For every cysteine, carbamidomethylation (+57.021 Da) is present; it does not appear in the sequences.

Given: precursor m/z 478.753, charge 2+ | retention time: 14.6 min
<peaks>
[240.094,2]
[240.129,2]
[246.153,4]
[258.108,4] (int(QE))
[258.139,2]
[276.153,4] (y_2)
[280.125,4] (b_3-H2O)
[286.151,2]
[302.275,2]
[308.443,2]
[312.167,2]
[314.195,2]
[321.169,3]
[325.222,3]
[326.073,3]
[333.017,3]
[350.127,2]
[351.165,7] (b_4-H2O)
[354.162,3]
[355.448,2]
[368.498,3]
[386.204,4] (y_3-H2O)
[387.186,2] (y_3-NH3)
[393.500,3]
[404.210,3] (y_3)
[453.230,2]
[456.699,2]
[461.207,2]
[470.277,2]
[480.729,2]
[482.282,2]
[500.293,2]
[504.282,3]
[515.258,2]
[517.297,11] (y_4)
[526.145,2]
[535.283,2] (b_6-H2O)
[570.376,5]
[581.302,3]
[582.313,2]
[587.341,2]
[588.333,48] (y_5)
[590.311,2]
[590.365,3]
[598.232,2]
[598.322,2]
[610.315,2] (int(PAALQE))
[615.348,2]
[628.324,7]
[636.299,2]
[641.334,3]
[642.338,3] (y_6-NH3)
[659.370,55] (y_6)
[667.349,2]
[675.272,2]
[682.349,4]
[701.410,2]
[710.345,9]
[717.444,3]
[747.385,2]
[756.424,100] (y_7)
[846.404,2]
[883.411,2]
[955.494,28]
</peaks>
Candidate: EAPAALQEK, probability 99%
Mods: none
Elemental formula: C41H69N11O15
Calculated monoisotopic mass: 955.4975 Da
Intensity explained: 61%
Bonds covered: 6 of 8
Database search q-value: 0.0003

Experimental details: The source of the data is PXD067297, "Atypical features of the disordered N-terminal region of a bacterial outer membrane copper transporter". Organism: Caulobacter vibrioides NA1000. Recorded for this sample: strain: NA1000; medium: PYE. Digestion enzyme: trypsin. Instrument used: timsTOF Pro.